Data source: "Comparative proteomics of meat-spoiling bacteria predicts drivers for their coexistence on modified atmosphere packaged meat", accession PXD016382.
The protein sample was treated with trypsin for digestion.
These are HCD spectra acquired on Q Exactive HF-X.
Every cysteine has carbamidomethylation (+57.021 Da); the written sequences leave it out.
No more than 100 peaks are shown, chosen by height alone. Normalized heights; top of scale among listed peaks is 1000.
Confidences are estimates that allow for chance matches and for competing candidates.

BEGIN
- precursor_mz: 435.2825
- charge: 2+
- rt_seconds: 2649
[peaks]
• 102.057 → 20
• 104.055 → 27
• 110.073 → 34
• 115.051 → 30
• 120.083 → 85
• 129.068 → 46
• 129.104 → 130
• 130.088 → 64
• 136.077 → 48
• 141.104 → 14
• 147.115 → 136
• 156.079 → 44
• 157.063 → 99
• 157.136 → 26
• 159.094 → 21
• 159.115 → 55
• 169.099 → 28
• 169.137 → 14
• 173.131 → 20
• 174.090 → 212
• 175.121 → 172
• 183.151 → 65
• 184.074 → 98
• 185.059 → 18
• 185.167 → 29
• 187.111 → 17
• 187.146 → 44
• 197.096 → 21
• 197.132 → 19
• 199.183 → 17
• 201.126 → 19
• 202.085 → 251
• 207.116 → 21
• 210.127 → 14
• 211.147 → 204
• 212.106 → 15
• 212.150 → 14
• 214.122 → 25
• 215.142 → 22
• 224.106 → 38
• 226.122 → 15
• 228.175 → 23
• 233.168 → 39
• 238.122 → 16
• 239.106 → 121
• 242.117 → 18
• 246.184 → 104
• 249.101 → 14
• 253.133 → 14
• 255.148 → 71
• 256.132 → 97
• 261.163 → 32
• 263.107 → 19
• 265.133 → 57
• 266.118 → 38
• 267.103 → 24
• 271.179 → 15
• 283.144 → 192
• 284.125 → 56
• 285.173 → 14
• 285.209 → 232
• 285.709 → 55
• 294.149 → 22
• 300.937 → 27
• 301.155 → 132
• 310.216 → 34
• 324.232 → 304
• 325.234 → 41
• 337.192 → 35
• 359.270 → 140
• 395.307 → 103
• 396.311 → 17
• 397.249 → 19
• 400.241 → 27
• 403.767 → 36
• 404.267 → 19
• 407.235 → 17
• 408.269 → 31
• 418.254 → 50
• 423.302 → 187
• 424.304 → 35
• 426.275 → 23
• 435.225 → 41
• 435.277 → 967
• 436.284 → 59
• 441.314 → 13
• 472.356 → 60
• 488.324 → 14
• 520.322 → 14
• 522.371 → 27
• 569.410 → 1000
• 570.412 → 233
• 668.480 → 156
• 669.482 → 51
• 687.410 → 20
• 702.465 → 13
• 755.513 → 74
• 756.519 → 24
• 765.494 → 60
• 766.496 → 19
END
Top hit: NSVPLLVK [99%]
Modifications: none
Theoretical neutral mass: 868.5382 Da
Precursor error: +14.1 ppm
Share of listed intensity explained: 59%
Bonds covered: 7 of 7
Organism: Carnobacterium maltaromaticum
Neutral mass: 868.550 Da
Residues whose order the peaks leave open: none
Peak identities:
- 147.115: y(1)
- 246.184: y(2)
- 359.270: y(3)
- 472.356: y(4)
- 569.410: y(5)
- 285.209: y(5)^2
- 668.480: y(6)
- 755.513: y(7)
- 202.085: b(2)
- 301.155: b(3)
- 129.104: y(1)-H2O
- 130.088: y(1)-NH3
- 228.175: y(2)-H2O
- 184.074: b(2)-H2O
- 185.059: b(2)-NH3
- 283.144: b(3)-H2O
- 284.125: b(3)-NH3
- 174.090: a(2)
- 426.275: precursor-H2O^2
- 159.115: int. SV-CO
- 169.099: int. SV-H2O
- 169.137: int. VP-CO
- 183.151: int. PL-CO
- 187.111: int. SV
- 197.132: int. VP
- 211.147: int. PL
- 310.216: int. VPL
- 324.232: int. PLL
- 397.249: int. SVPL
- 423.302: int. VPLL
- 212.150: int. PL 13C
- 285.709: y(5)^2 13C
- 325.234: int. PLL 13C
- 424.304: int. VPLL 13C
- 570.412: y(5) 13C
- 669.482: y(6) 13C
- 756.519: y(7) 13C